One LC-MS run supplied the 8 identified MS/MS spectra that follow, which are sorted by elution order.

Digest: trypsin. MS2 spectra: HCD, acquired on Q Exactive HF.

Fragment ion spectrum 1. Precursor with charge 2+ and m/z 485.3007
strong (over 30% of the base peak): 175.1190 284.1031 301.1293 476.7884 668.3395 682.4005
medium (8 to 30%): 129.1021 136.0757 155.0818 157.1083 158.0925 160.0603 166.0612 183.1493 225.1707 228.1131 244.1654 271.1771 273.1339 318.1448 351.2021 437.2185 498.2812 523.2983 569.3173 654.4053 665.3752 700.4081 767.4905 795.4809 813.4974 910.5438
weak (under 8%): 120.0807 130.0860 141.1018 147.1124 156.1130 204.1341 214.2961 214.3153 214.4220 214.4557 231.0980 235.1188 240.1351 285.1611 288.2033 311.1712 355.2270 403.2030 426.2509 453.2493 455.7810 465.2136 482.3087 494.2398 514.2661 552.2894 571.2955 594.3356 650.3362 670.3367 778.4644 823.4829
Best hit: RINNALLR (near certain, 99%)
Calculated monoisotopic mass: 968.5879 Da; Intensity explained: 43%; Precursor neutral mass: 968.587 Da
Annotation: y1-H2O (157.1083), y1-NH3 (158.0925), y1 (175.1190), y2-NH3 (271.1771), b5++ (285.1611), y2 (288.2033), p-NH3++ (476.7884), b4 (498.2812), b5-NH3 (552.2894), b5 (569.3173), a6 (654.4053), b6-NH3 (665.3752), b6 (682.4005), y6 (700.4081), a7 (767.4905), b7-NH3 (778.4644), b7 (795.4809), y7 (813.4974)

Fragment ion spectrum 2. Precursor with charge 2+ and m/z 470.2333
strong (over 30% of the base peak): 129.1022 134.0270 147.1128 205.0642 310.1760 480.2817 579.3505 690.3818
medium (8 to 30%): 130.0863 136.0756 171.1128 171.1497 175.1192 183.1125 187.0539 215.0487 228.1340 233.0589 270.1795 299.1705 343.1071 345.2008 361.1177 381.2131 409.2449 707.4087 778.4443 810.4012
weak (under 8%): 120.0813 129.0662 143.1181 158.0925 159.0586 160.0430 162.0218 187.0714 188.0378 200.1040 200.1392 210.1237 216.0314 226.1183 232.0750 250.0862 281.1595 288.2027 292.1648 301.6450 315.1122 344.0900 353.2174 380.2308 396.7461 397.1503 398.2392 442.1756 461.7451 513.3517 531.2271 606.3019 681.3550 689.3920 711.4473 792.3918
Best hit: C[+58.0055]AQVAVYK (very likely, 90%)
Precursor neutral mass: 938.452 Da
Annotation: y1-H2O (129.1022), y1-NH3 (130.0863), a1 (134.0270), immonium Y (136.0756), internal-VA-CO (143.1181), y1 (147.1128), internal-VA (171.1128), internal-AQ (200.1040), internal-QV-CO (200.1392), a2 (205.0642), b2-H2O (215.0487), internal-QV (228.1340), b2 (233.0589), internal-VAV (270.1795), y2-H2O (292.1648), internal-AQV (299.1705), y2 (310.1760), b3-H2O (343.1071), b3-NH3 (344.0900), b3 (361.1177), y7-NH3++ (381.2131), internal-QVAV (398.2392), y3 (409.2449), b4-H2O (442.1756), y4 (480.2817), b5 (531.2271), y5 (579.3505), y6-NH3 (690.3818), y6 (707.4087), y7 (778.4443)

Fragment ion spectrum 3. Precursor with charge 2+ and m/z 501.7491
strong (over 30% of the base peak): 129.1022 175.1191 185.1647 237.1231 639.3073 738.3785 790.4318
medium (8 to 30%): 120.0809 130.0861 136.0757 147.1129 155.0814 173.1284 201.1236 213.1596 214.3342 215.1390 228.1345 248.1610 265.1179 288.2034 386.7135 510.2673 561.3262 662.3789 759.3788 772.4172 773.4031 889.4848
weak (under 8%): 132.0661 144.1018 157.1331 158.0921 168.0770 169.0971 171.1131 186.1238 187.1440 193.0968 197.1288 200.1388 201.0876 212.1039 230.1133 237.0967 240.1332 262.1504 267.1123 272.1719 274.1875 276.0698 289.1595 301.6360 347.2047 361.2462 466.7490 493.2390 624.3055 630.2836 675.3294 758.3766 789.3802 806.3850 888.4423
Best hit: TYVEYATR (near certain, 99%)
Calculated monoisotopic mass: 1001.4818 Da; Intensity explained: 35%; Precursor neutral mass: 1001.484 Da
Annotation: immonium Y (136.0757), y1-NH3 (158.0921), y1 (175.1191), a2 (237.1231), b2 (265.1179), y3 (347.2047), y4 (510.2673), y5 (639.3073), y6 (738.3785)

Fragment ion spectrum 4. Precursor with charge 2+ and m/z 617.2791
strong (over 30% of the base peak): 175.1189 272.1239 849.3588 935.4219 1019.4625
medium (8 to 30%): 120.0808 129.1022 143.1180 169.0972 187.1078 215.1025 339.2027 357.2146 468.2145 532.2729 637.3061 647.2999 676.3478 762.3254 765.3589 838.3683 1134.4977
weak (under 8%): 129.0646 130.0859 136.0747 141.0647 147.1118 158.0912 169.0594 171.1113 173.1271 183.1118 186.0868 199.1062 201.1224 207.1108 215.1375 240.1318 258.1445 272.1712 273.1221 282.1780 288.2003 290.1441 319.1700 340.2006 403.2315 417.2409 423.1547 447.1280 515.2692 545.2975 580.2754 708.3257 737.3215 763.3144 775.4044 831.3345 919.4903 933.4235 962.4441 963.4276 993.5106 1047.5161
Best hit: VDGISDDEIDR (very likely, 90%)
Calculated monoisotopic mass: 1232.5521 Da; Intensity explained: 58%; Precursor neutral mass: 1232.544 Da
Annotation: internal-GI-CO (143.1180), y1-NH3 (158.0912), internal-GI (171.1113), internal-IS-CO (173.1271), y1 (175.1189), internal-IS-H2O (183.1118), a2 (187.1078), internal-IS (201.1224), b2 (215.1025), internal-GIS-H2O (240.1318), internal-GIS (258.1445), b3 (272.1239), y2-NH3 (273.1221), y2 (290.1441), y3 (403.2315), y4 (532.2729), y5 (647.2999), y6 (762.3254), b8 (831.3345), y7 (849.3588), y8 (962.4441), y9 (1019.4625), y10 (1134.4977)

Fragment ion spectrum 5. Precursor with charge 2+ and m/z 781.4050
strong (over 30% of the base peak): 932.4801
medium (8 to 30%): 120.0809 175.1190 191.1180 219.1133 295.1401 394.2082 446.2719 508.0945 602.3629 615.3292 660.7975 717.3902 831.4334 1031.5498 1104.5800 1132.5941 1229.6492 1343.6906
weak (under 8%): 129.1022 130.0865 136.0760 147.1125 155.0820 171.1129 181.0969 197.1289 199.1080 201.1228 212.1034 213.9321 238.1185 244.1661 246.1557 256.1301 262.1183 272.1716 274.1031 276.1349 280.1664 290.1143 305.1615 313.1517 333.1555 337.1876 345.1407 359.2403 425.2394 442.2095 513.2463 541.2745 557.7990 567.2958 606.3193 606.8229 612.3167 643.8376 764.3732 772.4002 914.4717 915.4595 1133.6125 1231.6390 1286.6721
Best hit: AFGGPTVTNDGVSIAR (near certain, 99%)
Calculated monoisotopic mass: 1560.7896 Da; Intensity explained: 75%; Precursor neutral mass: 1560.795 Da
Annotation: immonium F (120.0809), internal-GP (155.0820), internal-PT-CO (171.1129), y1 (175.1190), internal-PT-H2O (181.0969), a2 (191.1180), internal-PT (199.1080), internal-TV (201.1228), internal-GGP (212.1034), b2 (219.1133), internal-GPT-H2O (238.1185), y2 (246.1557), internal-GPT (256.1301), internal-FGG (262.1183), b3 (276.1349), a4 (305.1615), internal-GGPT (313.1517), b4 (333.1555), y3 (359.2403), y4 (446.2719), b6-H2O (513.2463), y11-H2O++ (557.7990), y6 (602.3629), y12-H2O++ (606.3193), y12-H2O++ isotope (606.8229), b7-H2O (612.3167), y12++ (615.3292), y13++ (643.8376), y7 (717.3902), p-H2O++ (772.4002), y8 (831.4334), y9-H2O (914.4717), y9-NH3 (915.4595), y9 (932.4801), y10 (1031.5498), y11 (1132.5941), y12 (1229.6492), y13 (1286.6721), y14 (1343.6906)

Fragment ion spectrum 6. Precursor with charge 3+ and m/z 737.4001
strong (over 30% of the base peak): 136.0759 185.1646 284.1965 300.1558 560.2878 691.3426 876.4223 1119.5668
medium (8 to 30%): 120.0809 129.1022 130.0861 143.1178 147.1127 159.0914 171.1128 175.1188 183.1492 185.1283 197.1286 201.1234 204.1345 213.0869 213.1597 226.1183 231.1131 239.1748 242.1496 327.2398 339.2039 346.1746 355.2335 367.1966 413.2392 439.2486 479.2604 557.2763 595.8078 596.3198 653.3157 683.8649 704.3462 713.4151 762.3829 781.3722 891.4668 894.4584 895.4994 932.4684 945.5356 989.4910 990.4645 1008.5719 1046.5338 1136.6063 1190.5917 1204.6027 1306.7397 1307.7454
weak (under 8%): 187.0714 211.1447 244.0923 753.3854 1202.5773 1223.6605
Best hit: VRPEQLTALAAAGDLFGTSHR (very likely, 90%)
Calculated monoisotopic mass: 2209.1604 Da; Intensity explained: 12%; Precursor neutral mass: 2209.178 Da
Annotation: b2-NH3++ (120.0809), y1 (175.1188), b8-H2O++ (439.2486), y5 (557.2763), y6 (704.3462), b8 (895.4994), y8 (932.4684), y9 (989.4910), b9 (1008.5719), y12 (1202.5773)

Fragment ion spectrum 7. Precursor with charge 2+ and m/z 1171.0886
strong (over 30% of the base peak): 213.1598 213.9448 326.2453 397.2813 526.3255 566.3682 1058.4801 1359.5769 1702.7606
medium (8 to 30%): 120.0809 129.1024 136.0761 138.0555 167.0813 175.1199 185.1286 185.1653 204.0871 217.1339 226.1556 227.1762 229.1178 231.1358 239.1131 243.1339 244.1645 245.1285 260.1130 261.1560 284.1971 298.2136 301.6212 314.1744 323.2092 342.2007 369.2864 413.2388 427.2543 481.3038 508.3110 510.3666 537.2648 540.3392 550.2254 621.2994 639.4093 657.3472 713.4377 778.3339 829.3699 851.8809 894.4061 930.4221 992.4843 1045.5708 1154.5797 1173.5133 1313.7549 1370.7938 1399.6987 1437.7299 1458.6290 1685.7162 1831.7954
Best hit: VIIALEPFVGEDGATYEFENK (near certain, 99%)
Calculated monoisotopic mass: 2340.1525 Da; Intensity explained: 60%; Precursor neutral mass: 2340.163 Da
Annotation: immonium F (120.0809), y1-H2O (129.1024), immonium Y (136.0761), internal-IA (185.1286), a2 (185.1653), b2 (213.1598), internal-PF-CO (217.1339), internal-II (227.1762), internal-LE (243.1339), internal-PF (245.1285), y2 (261.1560), internal-IIA (298.2136), b3 (326.2453), a4 (369.2864), b4 (397.2813), internal-IALE (427.2543), b5 (510.3666), y4 (537.2648), b6 (639.4093), y6 (829.3699), y15++ (851.8809), y7 (930.4221), y9 (1058.4801), y10 (1173.5133), y12 (1359.5769), y13 (1458.6290), y15-NH3 (1685.7162), y15 (1702.7606), y16 (1831.7954)

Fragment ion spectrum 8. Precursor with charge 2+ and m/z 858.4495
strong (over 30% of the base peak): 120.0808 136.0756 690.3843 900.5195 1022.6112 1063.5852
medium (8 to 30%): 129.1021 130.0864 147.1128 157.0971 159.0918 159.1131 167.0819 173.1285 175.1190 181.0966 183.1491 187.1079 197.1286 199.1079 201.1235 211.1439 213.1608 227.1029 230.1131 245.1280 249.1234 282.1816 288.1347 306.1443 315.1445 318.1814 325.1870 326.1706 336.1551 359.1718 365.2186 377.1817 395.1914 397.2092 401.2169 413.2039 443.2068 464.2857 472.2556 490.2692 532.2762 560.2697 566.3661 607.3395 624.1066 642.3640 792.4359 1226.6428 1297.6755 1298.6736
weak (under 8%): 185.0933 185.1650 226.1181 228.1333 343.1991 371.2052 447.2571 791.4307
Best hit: LGFTAYYPLPEVAFK (very likely, 90%)
Calculated monoisotopic mass: 1714.8970 Da; Intensity explained: 61%; Precursor neutral mass: 1714.884 Da
Annotation: immonium F (120.0808), y1-H2O (129.1021), y1-NH3 (130.0864), immonium Y (136.0756), y1 (147.1128), internal-PL-CO (183.1491), internal-PE-CO (199.1079), internal-PL (211.1439), internal-PE (227.1029), internal-FT (249.1234), internal-GFT-H2O (288.1347), internal-GFT (306.1443), b3 (318.1814), internal-PEV (326.1706), internal-TAY (336.1551), y3 (365.2186), internal-GFTA (377.1817), internal-PEVA (397.2092), b4-H2O (401.2169), y4-NH3 (447.2571), y4 (464.2857), b5-H2O (472.2556), b5 (490.2692), y6 (690.3843), y8 (900.5195), y9 (1063.5852), y10 (1226.6428), y11 (1297.6755), y11 isotope (1298.6736)